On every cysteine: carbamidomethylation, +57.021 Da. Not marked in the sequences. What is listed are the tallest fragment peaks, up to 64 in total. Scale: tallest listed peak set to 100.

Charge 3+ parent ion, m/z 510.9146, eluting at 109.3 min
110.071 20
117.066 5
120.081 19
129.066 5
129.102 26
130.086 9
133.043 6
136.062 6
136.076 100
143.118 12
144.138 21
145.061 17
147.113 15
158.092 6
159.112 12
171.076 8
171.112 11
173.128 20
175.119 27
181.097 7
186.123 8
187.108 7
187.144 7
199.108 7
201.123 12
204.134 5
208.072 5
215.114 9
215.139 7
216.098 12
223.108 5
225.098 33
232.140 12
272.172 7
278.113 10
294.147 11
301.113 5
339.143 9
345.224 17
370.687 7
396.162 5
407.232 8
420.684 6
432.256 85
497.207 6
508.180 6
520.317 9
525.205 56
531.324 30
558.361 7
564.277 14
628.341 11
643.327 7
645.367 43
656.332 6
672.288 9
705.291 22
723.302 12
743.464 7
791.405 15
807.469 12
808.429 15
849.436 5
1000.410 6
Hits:
1) SHNGEPTYNVSIGR | firm
Formula: C64H99N21O23; Calculated mass: 1529.7223 Da; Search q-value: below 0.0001; Neutral mass: 1529.722 Da; Order not shown by the fragments: S1-H2, P6-T7
Labelled peaks: 175.12: y1, 232.14: y2, 345.22: y3, 432.26: y4, 531.32: y5, 645.37: y6, 808.43: y7, 225.10: b2, 339.14: b3, 396.16: b4, 525.21: b5, 723.30: b7, 1000.41: b9, 158.09: y1-NH3, 215.11: y2-NH3, 628.34: y6-NH3, 791.41: y7-NH3, 508.18: b5-NH3, 705.29: b7-H2O, 497.21: a5, 143.12: internal IG-CO, 159.11: internal VS-CO, 171.11: internal IG, 173.13: internal SI-CO, 181.10: internal PT-H2O, 187.11: internal VS, 199.11: internal PT, 201.12: internal SI, 278.11: internal YN, 301.11: internal NGE, 110.07: imm. H, 136.08: imm. Y
Another precursor seems to contribute: SGASSIIIM[Oxidation]K (2+, m/z 511.78): 145.06: b2, 147.11: y1, 216.10: b3, 294.15: y2, 407.23: y3, 520.32: y4, 807.47: y7

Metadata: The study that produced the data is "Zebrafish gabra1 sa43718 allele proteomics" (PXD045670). The sample was obtained from Danio rerio. Recorded for this sample: material: whole brain homogenate. The sample was digested using trypsin. Acquired on Q Exactive.